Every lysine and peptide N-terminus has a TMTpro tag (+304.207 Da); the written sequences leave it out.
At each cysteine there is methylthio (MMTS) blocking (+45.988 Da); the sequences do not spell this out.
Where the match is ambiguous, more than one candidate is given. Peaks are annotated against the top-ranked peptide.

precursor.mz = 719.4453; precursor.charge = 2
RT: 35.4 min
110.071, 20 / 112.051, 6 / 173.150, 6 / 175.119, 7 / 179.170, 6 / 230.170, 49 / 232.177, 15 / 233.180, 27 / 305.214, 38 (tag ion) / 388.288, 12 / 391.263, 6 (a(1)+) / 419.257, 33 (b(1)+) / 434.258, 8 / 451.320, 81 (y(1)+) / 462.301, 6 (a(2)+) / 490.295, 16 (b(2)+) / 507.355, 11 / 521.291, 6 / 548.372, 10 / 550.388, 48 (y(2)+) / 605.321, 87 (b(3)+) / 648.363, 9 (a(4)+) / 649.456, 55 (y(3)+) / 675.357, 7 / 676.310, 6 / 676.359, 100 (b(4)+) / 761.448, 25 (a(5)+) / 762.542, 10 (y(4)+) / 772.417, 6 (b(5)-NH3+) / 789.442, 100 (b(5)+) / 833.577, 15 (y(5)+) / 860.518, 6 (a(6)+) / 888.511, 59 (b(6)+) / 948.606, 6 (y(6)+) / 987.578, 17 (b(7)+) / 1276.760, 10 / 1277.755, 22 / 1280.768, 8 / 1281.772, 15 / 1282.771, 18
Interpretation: NADAIVVK (confidence 99%)
PTMs: only the fixed ones; Intensity explained: 73%; Protein: Staphylococcal nuclease domain-containing protein 1 (SND1, Q7KZF4); Organism: Homo sapiens; Cleavage: one end was not made by the enzyme; Stretches of unproven order: none

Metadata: Origin (species): Homo sapiens. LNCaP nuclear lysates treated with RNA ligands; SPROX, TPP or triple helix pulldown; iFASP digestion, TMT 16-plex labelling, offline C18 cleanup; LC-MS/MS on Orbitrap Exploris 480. Enzyme: trypsin. Recorded with HCD fragmentation (instrument: Orbitrap Exploris 480).